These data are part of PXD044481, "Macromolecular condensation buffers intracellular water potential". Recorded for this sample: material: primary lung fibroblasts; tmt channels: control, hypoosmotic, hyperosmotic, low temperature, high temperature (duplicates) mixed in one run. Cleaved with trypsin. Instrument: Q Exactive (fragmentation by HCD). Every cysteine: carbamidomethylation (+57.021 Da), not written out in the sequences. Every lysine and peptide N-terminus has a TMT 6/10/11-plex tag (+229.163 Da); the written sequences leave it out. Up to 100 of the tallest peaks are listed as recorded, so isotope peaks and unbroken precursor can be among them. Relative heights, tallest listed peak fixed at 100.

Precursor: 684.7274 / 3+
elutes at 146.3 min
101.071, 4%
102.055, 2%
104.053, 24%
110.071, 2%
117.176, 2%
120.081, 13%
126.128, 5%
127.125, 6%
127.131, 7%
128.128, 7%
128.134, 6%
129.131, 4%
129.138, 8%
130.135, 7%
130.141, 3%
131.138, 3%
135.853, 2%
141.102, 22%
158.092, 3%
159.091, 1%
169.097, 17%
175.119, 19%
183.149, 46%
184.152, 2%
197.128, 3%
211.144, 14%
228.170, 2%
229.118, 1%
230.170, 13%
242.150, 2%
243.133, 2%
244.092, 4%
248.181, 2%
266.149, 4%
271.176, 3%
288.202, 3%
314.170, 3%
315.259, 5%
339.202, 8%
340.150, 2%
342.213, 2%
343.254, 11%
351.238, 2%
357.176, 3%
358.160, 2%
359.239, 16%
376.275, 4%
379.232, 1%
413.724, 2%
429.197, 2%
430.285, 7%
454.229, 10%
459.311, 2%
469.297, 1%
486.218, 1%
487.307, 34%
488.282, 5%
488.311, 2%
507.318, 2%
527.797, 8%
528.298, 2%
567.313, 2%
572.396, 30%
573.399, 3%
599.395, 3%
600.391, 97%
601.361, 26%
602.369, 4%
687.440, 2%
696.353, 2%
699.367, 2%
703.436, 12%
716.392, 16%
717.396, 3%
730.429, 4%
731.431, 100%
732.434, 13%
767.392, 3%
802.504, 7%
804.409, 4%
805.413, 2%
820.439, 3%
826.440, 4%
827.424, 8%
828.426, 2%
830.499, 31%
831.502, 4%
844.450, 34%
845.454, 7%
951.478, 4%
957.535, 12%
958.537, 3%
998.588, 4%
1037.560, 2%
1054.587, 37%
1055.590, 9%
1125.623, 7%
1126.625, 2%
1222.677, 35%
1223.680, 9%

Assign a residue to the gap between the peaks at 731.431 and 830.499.
The gap is 99.068, which matches valine (V), residue mass 99.068.

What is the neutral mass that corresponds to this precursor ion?
First m/z − 1.00728, then × 3: 2051.160 Da.

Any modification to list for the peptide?
No modification to report.

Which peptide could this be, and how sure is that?
LSGIMVPAPIQDLEALR
How sure: high

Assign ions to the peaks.
- 731.431: b5
- 600.391: b4
- 183.149: internal PI-CO
- 1054.587: y9
- 1222.677: y11
- 487.307: b3
- 844.450: y7
- 830.499: b6
- 572.396: a4
- 601.361: y5
- 104.053: imm(M)
- 141.102: internal PA-CO
- 175.119: y1
- 169.097: internal PA
- 716.392: y6
- 359.239: y3
- 211.144: internal PI
- 732.434: b5+i
- 230.170: whole tag
- 957.535: y8
- 703.436: a5
- 343.254: b1
- 454.229: internal PIQD
- 1055.590: y9+i
- 1223.680: y11+i
- 339.202: internal PIQ
- 129.138: tag reporter
- 827.424: y7-NH3
- 527.797: y9(2+)
- 802.504: a6
- 130.135: tag reporter
- 127.131: tag reporter
- 430.285: b2
- 128.128: tag reporter
- 845.454: y7+i
- 1125.623: y10
- 127.125: tag reporter
- 128.134: tag reporter
- 488.282: y4
- 315.259: a1
- 126.128: tag reporter
- 831.502: b6+i
- 826.440: y7-H2O
- 998.588: b8
- 129.131: tag reporter
- 101.071: imm(Q)
- 266.149: internal PAP
- 602.369: y5+i
- 244.092: internal QD
- 357.176: internal IQD
- 158.092: y1-NH3
- 573.399: a4+i
- 271.176: y2-NH3
- 288.202: y2
- 958.537: y8+i
- 717.396: y6+i
- 130.141: tag reporter
- 131.138: tag reporter
- 314.170: internal LEA
- 197.128: internal VP
- 696.353: internal PIQDLE
- 488.311: b3+i
- 528.298: y9(2+)+i
- 243.133: internal LE
- 567.313: internal PIQDL
- 459.311: a3
- 429.197: internal DLEA
- 342.213: y3-NH3
- 242.150: internal IQ
- 184.152: internal PI-CO+i
- 102.055: imm(E)
- 1037.560: y9-NH3
- 413.724: y7-H2O(2+)
- 828.426: y7-NH3+i
- 1126.625: y10+i
- 340.150: internal DLE-H2O
- 358.160: internal DLE
- 699.367: y6-NH3
- 469.297: b3-H2O
- 379.232: internal PAPI
- 229.118: internal DL
- 486.218: internal QDLE

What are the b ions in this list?
b1, b2, b3, b4, b5, b6 and b8.

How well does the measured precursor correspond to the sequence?
From the calculated m/z, 684.7290, an error of -2.3 ppm follows.

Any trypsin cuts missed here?
No site was missed.